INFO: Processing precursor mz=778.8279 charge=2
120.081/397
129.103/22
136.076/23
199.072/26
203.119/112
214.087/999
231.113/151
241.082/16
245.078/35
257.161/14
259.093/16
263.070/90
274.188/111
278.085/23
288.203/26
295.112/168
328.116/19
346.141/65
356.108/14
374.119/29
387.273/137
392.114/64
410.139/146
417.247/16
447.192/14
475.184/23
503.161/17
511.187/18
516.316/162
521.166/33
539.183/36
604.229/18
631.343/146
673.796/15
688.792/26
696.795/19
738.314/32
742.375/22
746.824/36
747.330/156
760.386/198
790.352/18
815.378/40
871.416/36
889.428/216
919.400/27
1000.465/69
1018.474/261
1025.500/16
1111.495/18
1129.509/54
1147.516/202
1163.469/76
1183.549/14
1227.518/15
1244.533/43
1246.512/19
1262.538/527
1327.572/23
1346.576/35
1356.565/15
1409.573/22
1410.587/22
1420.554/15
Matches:
#1 FM(ox)DEEEEDEIRV - confident
PTMs: oxidation on M2
Theoretical neutral mass: 1555.6348 Da
Precursor error: +4.1 ppm
Bonds covered: 10 of 11
From protein: Cdc42 effector protein 4 (CDC42EP4, Q9H3Q1)
Observed mass: 1555.641 Da
Residues whose order the peaks leave open: R11-V12
Fragment ions: 274.188 is y(2), 387.273 is y(3), 516.316 is y(4), 631.343 is y(5), 760.386 is y(6), 889.428 is y(7), 1018.474 is y(8), 1147.516 is y(9), 1262.538 is y(10), 1409.573 is y(11), 295.112 is b(2), 410.139 is b(3), 539.183 is b(4), 257.161 is y(2)-NH3, 742.375 is y(6)-H2O, 871.416 is y(7)-H2O, 1000.465 is y(8)-H2O, 1129.509 is y(9)-H2O, 1244.533 is y(10)-H2O, 231.113 is b(2)-CH4SO, 346.141 is b(3)-CH4SO, 475.184 is b(4)-CH4SO, 604.229 is b(5)-CH4SO, 511.187 is a(4), 746.824 is precursor-CH4SO²⁺, 241.082 is int(EE-H2O), 245.078 is int(DE), 259.093 is int(EE), 263.070 is int(M(ox)D), 356.108 is int(DEE-H2O), 374.119 is int(DEE), 392.114 is int(M(ox)DE), 503.161 is int(DEEE), 120.081 is imm. F, 1410.587 is y(11) M+1

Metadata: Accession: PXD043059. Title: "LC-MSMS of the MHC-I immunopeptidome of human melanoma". Sample organism: Homo sapiens. Conditions of this sample: extract: MHC class I immunoprecipitated peptides. Note that the peptides were measured with no protease digestion. Tandem mass spectra were obtained on orbitrap.